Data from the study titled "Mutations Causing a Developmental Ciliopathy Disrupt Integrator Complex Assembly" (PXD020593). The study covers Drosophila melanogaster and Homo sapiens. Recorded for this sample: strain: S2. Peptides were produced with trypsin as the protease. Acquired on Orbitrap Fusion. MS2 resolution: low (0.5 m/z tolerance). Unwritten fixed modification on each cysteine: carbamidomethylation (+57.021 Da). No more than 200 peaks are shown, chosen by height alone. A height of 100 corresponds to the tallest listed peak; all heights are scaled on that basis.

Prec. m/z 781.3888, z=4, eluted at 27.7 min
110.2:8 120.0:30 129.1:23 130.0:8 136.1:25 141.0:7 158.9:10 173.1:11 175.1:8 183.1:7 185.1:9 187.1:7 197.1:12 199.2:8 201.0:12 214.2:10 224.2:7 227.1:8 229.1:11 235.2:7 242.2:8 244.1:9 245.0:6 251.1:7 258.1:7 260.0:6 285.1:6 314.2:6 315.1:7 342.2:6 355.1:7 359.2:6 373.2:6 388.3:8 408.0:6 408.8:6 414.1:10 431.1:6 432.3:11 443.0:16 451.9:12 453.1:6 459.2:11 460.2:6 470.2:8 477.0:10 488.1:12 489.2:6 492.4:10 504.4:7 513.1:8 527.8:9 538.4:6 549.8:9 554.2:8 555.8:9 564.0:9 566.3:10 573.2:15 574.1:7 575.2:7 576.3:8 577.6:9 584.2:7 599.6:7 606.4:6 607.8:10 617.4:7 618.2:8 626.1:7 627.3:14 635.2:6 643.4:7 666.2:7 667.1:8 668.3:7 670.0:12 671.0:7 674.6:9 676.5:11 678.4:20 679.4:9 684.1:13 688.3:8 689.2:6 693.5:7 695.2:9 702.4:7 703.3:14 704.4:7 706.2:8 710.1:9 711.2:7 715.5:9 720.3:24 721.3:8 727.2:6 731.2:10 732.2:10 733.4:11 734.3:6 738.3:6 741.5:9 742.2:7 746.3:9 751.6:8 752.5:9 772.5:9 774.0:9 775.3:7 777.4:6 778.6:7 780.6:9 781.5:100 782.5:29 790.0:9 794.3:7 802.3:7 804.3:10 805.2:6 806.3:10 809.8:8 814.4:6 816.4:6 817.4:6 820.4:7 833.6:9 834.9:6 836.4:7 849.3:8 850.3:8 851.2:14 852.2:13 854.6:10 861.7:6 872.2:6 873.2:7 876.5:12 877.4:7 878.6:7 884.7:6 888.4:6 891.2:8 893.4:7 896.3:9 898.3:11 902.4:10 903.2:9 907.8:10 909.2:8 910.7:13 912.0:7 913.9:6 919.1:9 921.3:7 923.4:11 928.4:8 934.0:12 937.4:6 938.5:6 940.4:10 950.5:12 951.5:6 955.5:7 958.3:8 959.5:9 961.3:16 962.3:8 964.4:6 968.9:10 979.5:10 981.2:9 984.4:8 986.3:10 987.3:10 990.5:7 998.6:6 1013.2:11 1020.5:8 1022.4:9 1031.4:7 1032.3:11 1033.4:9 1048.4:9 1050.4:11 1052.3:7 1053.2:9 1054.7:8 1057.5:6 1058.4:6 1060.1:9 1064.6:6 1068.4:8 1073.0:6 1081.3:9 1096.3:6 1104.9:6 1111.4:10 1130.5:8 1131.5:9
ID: QLLDLIHSVPHM[Oxidation]THEQFTQMFNANVR
Confidence: 0.85
Alternatives: QLLDLIHSVPHMTHEQFTQM[Oxidation]FNANVR (prob. 0.15)
PTMs: oxidation on M12 | Calculated mass: 3121.5226 Da | Mass error: +1.1 ppm | Intensity explained: 10% | Bond coverage: 10 of 25 | From protein: Eukaryotic translation initiation factor 3 subunit F-1 (eIF3f1, Q9VN50) | Position in protein: 227-252
Peak identities (best match):
m/z 120.0: imm. F
m/z 175.1: y1
m/z 214.2: a2
m/z 242.2: b2
m/z 355.1: b3
m/z 459.2: y4
m/z 470.2: b4
m/z 573.2: y5
m/z 574.1: y5 13C
m/z 720.3: y6
m/z 721.3: y6 13C
m/z 751.6: b13++
m/z 851.2: y7
m/z 961.3: y8-H2O or y24+++
m/z 979.5: y8